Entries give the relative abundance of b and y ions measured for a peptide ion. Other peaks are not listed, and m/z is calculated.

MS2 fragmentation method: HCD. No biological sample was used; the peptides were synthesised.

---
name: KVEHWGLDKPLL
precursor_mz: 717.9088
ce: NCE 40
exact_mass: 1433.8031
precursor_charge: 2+
mz_values: [132.1019, 228.1707, 245.1860, 342.2387, 357.2133, 369.1901, 470.3337, 483.2456, 494.2722, 539.8058, 547.2931, 585.3607, 595.8195, 652.3615, 680.3515, 737.3729, 755.4662, 850.4570, 941.5455, 965.4839, 1078.6044, 1093.5789]
intensity_values: [0.121, 0.151, 0.727, 1.000, 0.333, 0.030, 0.182, 0.061, 0.970, 0.061, 0.091, 0.061, 0.121, 0.364, 0.455, 0.394, 0.091, 0.242, 0.091, 0.424, 0.030, 0.182]
ann: ["y(1)", "b(2)", "y(2)", "y(3)", "b(3)", "b(6) 2+", "y(4)", "b(8) 2+", "b(4)", "y(9) 2+", "b(9) 2+", "y(5)", "b(10) 2+", "b(11) 2+", "b(5)", "b(6)", "y(7)", "b(7)", "y(8)", "b(8)", "y(9)", "b(9)"]

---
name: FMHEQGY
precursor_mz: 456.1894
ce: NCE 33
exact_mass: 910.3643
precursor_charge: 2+
mz_values: [182.0812, 239.1026, 367.1612, 416.1751, 545.2177, 633.2627, 673.2762, 730.2977, 764.3032]
intensity_values: [1.000, 0.300, 0.030, 0.460, 0.200, 0.060, 0.080, 0.130, 0.060]
ann: ["y(1)", "y(2)", "y(3)", "b(3)", "b(4)", "y(5)", "b(5)", "b(6)", "y(6)"]

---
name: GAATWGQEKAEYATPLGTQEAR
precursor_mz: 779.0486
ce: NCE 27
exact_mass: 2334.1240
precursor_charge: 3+
mz_values: [129.0659, 175.1190, 200.1030, 246.1561, 301.1506, 375.1987, 436.2352, 486.7591, 503.2572, 565.2673, 604.3049, 646.7990, 661.3264, 668.3306, 682.3175, 732.8413, 774.4105, 871.4632, 916.9443, 924.9579, 972.5109, 1000.4847, 1017.9976, 1043.5480, 1068.5215, 1129.5272, 1206.6113, 1292.5906, 1335.6539, 1363.6277, 1406.6910, 1464.6754]
intensity_values: [0.030, 0.020, 0.040, 0.050, 0.070, 0.010, 0.410, 0.090, 0.030, 0.020, 0.060, 0.060, 0.290, 0.020, 0.040, 0.030, 0.130, 1.000, 0.020, 0.080, 0.170, 0.040, 0.060, 0.090, 0.040, 0.080, 0.040, 0.040, 0.020, 0.040, 0.010, 0.080]
ann: ["b(2)", "y(1)", "b(3)", "y(2)", "b(4)", "y(3)", "y(8) 2+", "y(9) 2+", "y(4)", "b(11) 2+", "y(5)", "b(12) 2+", "y(6)", "y(12) 2+", "b(13) 2+", "b(14) 2+", "y(7)", "y(8)", "b(18) 2+", "y(17) 2+", "y(9)", "b(10)", "y(18) 2+", "y(10)", "y(19) 2+", "b(11)", "y(11)", "b(12)", "y(12)", "b(13)", "y(13)", "b(14)"]

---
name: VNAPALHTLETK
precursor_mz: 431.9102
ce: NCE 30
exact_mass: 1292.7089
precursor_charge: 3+
mz_values: [147.1128, 214.1186, 248.1605, 285.1557, 352.1979, 364.7005, 377.2031, 421.2425, 456.7611, 459.2638, 490.2871, 505.2875, 540.8060, 591.3348, 597.8275, 728.3937, 841.4778, 912.5149, 1009.5677]
intensity_values: [0.320, 0.380, 0.410, 0.050, 0.030, 0.110, 0.040, 0.090, 0.120, 0.020, 0.090, 1.000, 0.220, 0.260, 0.040, 0.370, 0.190, 0.200, 0.250]
ann: ["y(1)", "b(2)", "y(2)", "b(3)", "b(7) 2+", "y(6) 2+", "y(3)", "y(7) 2+", "y(8) 2+", "b(9) 2+", "y(4)", "y(9) 2+", "y(10) 2+", "y(5)", "y(11) 2+", "y(6)", "y(7)", "y(8)", "y(9)"]

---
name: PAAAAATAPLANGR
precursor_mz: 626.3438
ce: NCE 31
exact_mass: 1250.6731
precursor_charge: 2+
mz_values: [169.0972, 175.1190, 240.1343, 311.1714, 346.1833, 382.2085, 417.2205, 453.2456, 554.2933, 625.3304, 627.3573, 698.3944, 799.4421, 870.4792, 941.5163, 1012.5534, 1083.5906, 1154.6277]
intensity_values: [0.440, 0.030, 0.800, 0.660, 0.020, 0.460, 0.030, 0.260, 0.090, 0.040, 0.940, 0.540, 1.000, 0.950, 0.840, 0.410, 0.500, 0.170]
ann: ["b(2)", "y(1)", "b(3)", "b(4)", "y(3)", "b(5)", "y(4)", "b(6)", "b(7)", "b(8)", "y(6)", "y(7)", "y(8)", "y(9)", "y(10)", "y(11)", "y(12)", "y(13)"]

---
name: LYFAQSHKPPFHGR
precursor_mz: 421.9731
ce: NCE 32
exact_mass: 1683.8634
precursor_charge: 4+
mz_values: [175.1190, 185.1033, 232.1404, 277.1547, 307.1639, 325.8472, 354.8579, 355.6903, 369.1993, 397.5441, 419.7378, 421.2231, 470.2459, 488.2672, 516.2678, 531.7832, 595.8125, 613.3205, 623.3188, 631.3311, 704.8653, 710.3733, 838.4683, 975.5272, 1062.5592]
intensity_values: [0.030, 0.020, 0.040, 0.050, 0.060, 0.020, 0.020, 0.260, 0.110, 0.020, 0.060, 0.100, 0.100, 0.060, 0.070, 0.100, 0.060, 0.240, 0.020, 0.250, 0.090, 1.000, 0.120, 0.020, 0.020]
ann: ["y(1)", "y(3) 2+", "y(2)", "b(2)", "y(5) 2+", "y(8) 3+", "y(9) 3+", "y(6) 2+", "y(3)", "y(10) 3+", "y(7) 2+", "y(11) 3+", "y(12) 3+", "y(8) 2+", "y(4)", "y(9) 2+", "y(10) 2+", "y(5)", "b(5)", "y(11) 2+", "y(12) 2+", "y(6)", "y(7)", "y(8)", "y(9)"]

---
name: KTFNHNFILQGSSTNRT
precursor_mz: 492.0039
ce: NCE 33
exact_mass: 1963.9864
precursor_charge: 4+
mz_values: [120.0655, 230.1499, 246.1343, 276.1666, 289.6483, 314.6637, 371.6852, 372.5381, 377.2183, 390.2096, 445.2194, 463.2421, 491.2572, 501.7614, 530.2657, 558.3035, 578.2892, 579.2885, 622.3328, 628.3202, 650.8435, 665.3213, 722.3428, 742.3631, 850.4013, 889.4315, 1002.5156, 1115.5996]
intensity_values: [0.270, 0.020, 0.060, 0.060, 0.050, 0.050, 0.310, 0.010, 0.020, 0.460, 1.000, 0.020, 0.560, 0.890, 0.020, 0.380, 0.610, 0.180, 0.050, 0.050, 0.040, 0.130, 0.290, 0.030, 0.020, 0.070, 0.080, 0.020]
ann: ["y(1)", "b(2)", "b(4) 2+", "y(2)", "y(5) 2+", "b(5) 2+", "b(6) 2+", "b(9) 3+", "b(3)", "y(3)", "b(7) 2+", "b(12) 3+", "y(4)", "b(8) 2+", "y(14) 3+", "b(9) 2+", "y(5)", "y(15) 3+", "b(10) 2+", "b(5)", "b(11) 2+", "y(6)", "y(7)", "b(6)", "y(8)", "b(7)", "b(8)", "b(9)"]

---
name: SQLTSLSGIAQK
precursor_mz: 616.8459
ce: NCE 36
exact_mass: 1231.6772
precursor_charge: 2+
mz_values: [147.1128, 216.0979, 275.1714, 302.1767, 329.1819, 346.2085, 430.2296, 459.2926, 516.3140, 603.3461, 630.3457, 716.4301, 803.4622, 887.4833, 904.5098, 1017.5939]
intensity_values: [0.070, 1.000, 0.090, 0.020, 0.200, 0.340, 0.020, 0.060, 0.140, 0.260, 0.020, 0.110, 0.250, 0.020, 0.300, 0.210]
ann: ["y(1)", "b(2)", "y(2)", "y(6) 2+", "b(3)", "y(3)", "b(4)", "y(4)", "y(5)", "y(6)", "b(6)", "y(7)", "y(8)", "b(9)", "y(9)", "y(10)"]

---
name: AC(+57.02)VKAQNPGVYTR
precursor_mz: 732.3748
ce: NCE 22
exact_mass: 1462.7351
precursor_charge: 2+
mz_values: [232.0750, 276.1666, 331.1435, 439.2299, 459.2384, 530.2755, 567.3067, 616.8409, 658.3341, 692.3726, 696.8563, 772.3770, 806.4155, 934.4741, 1005.5112, 1025.5197, 1133.6062, 1232.6746]
intensity_values: [0.340, 0.170, 0.460, 0.380, 0.140, 0.370, 0.720, 0.560, 0.160, 0.960, 0.150, 0.470, 0.570, 0.520, 1.000, 0.220, 0.290, 0.150]
ann: ["b(2)", "y(2)", "b(3)", "y(3)", "b(4)", "b(5)", "y(10) 2+", "y(11) 2+", "b(6)", "y(6)", "y(12) 2+", "b(7)", "y(7)", "y(8)", "y(9)", "b(10)", "y(10)", "y(11)"]

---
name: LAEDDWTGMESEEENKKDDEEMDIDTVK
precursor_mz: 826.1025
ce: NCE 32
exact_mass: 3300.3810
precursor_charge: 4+
mz_values: [147.1128, 185.1284, 246.1812, 314.1711, 347.2289, 429.1980, 462.2558, 544.2249, 575.3399, 690.3668, 718.6512, 719.3243, 761.6654, 783.3718, 821.4073, 824.3527, 840.3932, 858.0353, 888.3734, 904.9146, 920.0617, 950.4500, 958.4041, 969.4359, 996.7463, 1033.9572, 1039.7605, 1063.4396, 1077.4731, 1079.4926, 1141.9945, 1194.5194, 1207.5148, 1236.0254, 1286.5493, 1309.5464, 1379.5890, 1437.6414]
intensity_values: [0.280, 1.000, 0.080, 0.140, 0.310, 0.030, 0.200, 0.060, 0.270, 0.160, 0.060, 0.120, 0.030, 0.110, 0.170, 0.200, 0.110, 0.270, 0.040, 0.090, 0.110, 0.110, 0.080, 0.190, 0.140, 0.070, 0.130, 0.100, 0.390, 0.130, 0.350, 0.110, 0.140, 0.650, 0.480, 0.120, 0.070, 0.110]
ann: ["y(1)", "b(2)", "y(2)", "b(3)", "y(3)", "b(4)", "y(4)", "b(5)", "y(5)", "y(6)", "y(18) 3+", "y(12) 2+", "y(19) 3+", "y(13) 2+", "y(7)", "y(21) 3+", "y(14) 2+", "y(22) 3+", "b(8)", "y(15) 2+", "y(23) 3+", "y(8)", "y(24) 3+", "y(16) 2+", "y(25) 3+", "y(17) 2+", "y(26) 3+", "y(27) 3+", "y(18) 2+", "y(9)", "y(19) 2+", "y(10)", "y(20) 2+", "y(21) 2+", "y(22) 2+", "y(11)", "y(23) 2+", "y(12)"]

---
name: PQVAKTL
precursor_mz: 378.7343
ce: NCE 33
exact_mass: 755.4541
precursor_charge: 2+
mz_values: [132.1019, 226.1186, 233.1496, 313.1870, 325.1870, 361.2445, 396.2242, 432.2816, 524.3191, 531.3501, 625.3668, 659.4086]
intensity_values: [0.330, 1.000, 0.290, 0.140, 0.400, 0.280, 0.210, 0.210, 0.060, 0.130, 0.060, 0.090]
ann: ["y(1)", "b(2)", "y(2)", "b(6) 2+", "b(3)", "y(3)", "b(4)", "y(4)", "b(5)", "y(5)", "b(6)", "y(6)"]

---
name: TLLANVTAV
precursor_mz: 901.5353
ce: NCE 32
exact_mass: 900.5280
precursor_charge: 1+
mz_values: [118.0863, 189.1234, 215.1390, 290.1711, 328.2231, 389.2395, 399.2602, 503.2824, 513.3031, 574.3195, 612.3715, 687.4036, 713.4192, 784.4564]
intensity_values: [0.020, 0.050, 1.000, 0.210, 0.940, 0.030, 0.460, 0.040, 0.480, 0.020, 0.880, 0.030, 0.150, 0.100]
ann: ["y(1)", "y(2)", "b(2)", "y(3)", "b(3)", "y(4)", "b(4)", "y(5)", "b(5)", "y(6)", "b(6)", "y(7)", "b(7)", "b(8)"]

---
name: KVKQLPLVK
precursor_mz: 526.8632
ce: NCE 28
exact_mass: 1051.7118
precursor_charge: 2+
mz_values: [147.1128, 228.1707, 246.1812, 356.2656, 404.2762, 413.2815, 453.8104, 456.3181, 462.8157, 569.4021, 597.4083, 697.4607, 807.5451, 825.5557, 906.6135, 924.6241]
intensity_values: [0.500, 0.250, 0.300, 0.100, 0.150, 0.450, 0.250, 0.450, 0.200, 0.200, 0.200, 0.350, 0.350, 1.000, 0.550, 0.500]
ann: ["y(1)", "b(2)", "y(2)", "b(3)", "b(7) 2+", "y(7) 2+", "b(8) 2+", "y(4)", "y(8) 2+", "y(5)", "b(5)", "y(6)", "b(7)", "y(7)", "b(8)", "y(8)"]

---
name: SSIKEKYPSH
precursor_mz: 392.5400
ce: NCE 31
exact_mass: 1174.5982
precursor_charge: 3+
mz_values: [156.0768, 170.5844, 175.0713, 243.1088, 252.1161, 340.1616, 418.7292, 444.7323, 501.2744, 503.2249, 544.7904, 545.2930, 631.3198, 673.3879, 760.3624, 888.4574]
intensity_values: [1.000, 0.040, 0.070, 0.130, 0.020, 0.300, 0.030, 0.130, 0.060, 0.070, 0.060, 0.070, 0.030, 0.010, 0.050, 0.020]
ann: ["y(1)", "y(3) 2+", "b(2)", "y(2)", "y(4) 2+", "y(3)", "b(7) 2+", "y(7) 2+", "y(8) 2+", "y(4)", "y(9) 2+", "b(5)", "y(5)", "b(6)", "y(6)", "y(7)"]